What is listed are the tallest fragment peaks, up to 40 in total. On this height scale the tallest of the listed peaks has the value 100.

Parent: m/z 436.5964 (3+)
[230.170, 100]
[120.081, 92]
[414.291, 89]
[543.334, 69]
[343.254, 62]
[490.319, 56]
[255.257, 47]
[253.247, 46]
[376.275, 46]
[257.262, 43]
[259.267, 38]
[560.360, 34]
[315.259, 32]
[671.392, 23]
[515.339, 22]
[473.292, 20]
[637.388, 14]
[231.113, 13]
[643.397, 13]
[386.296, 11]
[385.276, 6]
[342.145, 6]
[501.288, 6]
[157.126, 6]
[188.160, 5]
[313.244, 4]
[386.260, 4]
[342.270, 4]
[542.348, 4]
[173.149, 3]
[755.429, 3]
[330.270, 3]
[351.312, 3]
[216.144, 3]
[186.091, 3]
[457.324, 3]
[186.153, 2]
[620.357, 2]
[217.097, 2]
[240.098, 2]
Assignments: 376.275 [y1], 490.319 [y2], 637.388 [y3], 343.254 [b1], 414.291 [b2], 543.334 [b3], 671.392 [b4], 473.292 [y2-NH3], 620.357 [y3-NH3], 315.259 [a1], 386.296 [a2], 515.339 [a3], 643.397 [a4], 120.081 [immonium F], 230.170 [tag ion]
Call: [TMT6plex]-IAEQFNK[TMT6plex]
Estimated confidence: 50%
Competing matches: [TMT6plex]-LAEQFNK[TMT6plex] - 50%

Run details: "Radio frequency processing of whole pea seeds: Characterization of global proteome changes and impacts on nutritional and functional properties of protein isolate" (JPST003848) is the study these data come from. Taxonomy: Lathyrus oleraceus subsp. oleraceus. The sample: material: seed protein isolate. Digestion was done with trypsin. The instrument used was Q Exactive.